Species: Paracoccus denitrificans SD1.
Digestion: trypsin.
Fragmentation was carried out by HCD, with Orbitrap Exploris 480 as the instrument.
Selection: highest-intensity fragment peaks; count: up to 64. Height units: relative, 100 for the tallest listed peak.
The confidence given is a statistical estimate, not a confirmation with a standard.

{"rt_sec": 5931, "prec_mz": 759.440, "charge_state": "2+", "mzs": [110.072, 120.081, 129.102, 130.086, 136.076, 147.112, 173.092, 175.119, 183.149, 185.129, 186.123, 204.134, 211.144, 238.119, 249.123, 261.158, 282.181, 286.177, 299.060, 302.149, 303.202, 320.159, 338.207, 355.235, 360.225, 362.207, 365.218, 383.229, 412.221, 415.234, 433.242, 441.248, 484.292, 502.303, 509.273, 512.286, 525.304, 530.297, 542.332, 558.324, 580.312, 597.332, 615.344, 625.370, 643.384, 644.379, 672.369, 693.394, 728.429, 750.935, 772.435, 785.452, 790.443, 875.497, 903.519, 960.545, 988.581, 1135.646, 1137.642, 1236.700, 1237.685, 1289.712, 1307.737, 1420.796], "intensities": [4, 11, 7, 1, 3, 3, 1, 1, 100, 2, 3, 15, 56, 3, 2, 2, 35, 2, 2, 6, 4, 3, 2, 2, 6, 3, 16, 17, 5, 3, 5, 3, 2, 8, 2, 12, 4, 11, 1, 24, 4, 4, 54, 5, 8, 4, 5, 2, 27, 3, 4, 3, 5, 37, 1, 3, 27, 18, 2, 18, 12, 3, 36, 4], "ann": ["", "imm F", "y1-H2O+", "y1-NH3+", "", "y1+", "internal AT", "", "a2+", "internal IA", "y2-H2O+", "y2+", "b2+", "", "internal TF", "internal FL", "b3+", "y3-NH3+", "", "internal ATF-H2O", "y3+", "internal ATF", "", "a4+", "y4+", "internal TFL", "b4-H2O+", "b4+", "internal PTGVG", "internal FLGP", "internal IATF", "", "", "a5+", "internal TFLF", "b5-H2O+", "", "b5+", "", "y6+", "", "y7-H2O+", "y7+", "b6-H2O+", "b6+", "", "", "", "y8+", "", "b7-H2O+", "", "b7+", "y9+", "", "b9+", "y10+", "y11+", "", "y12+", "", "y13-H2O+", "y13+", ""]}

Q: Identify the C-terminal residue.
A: Lysine [K].

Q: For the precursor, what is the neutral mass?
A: M = (m/z − 1.00728) × 2 = 1516.865 Da.

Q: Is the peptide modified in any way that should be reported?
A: Negative.

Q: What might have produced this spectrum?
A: PIATFLFLGPTGVGK
Confidence: 99%
Runners-up: none

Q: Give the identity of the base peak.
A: Assignment for m/z 183.149: a2+, i.e. the first 2 residues (PI), charge 1+, minus CO.

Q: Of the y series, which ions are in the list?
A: y1, y2, y3, y4, y6, y7, y8, y9, y10, y11, y12 and y13.